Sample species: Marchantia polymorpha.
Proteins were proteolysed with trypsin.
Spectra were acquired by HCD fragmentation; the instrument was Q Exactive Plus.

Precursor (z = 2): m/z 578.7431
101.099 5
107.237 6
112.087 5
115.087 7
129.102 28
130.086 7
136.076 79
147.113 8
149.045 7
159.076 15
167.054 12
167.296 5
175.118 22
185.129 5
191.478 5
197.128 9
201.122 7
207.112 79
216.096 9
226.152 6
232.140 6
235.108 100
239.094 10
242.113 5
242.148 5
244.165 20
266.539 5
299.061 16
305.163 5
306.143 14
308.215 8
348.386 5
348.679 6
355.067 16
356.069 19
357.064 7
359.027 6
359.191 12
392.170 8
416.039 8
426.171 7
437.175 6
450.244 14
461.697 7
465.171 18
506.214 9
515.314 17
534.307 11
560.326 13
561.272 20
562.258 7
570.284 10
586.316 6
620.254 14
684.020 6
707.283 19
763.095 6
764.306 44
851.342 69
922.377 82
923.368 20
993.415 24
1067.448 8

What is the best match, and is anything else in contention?
YAASGSNNC[Carbamidomethyl]GR - secure

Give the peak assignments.
  235.11 b2
  922.38 y9
  136.08 imm. Y
  207.11 a2
  851.34 y8
  764.31 y7
  993.42 y10
  175.12 y1
  707.28 y6
  159.08 internal-AS
  306.14 b3
  620.25 y5
  506.21 y4
  216.10 internal-ASG
  392.17 y3
  426.17 y8²⁺
  461.70 y9²⁺
  232.14 y2
  112.09 imm. R-NH3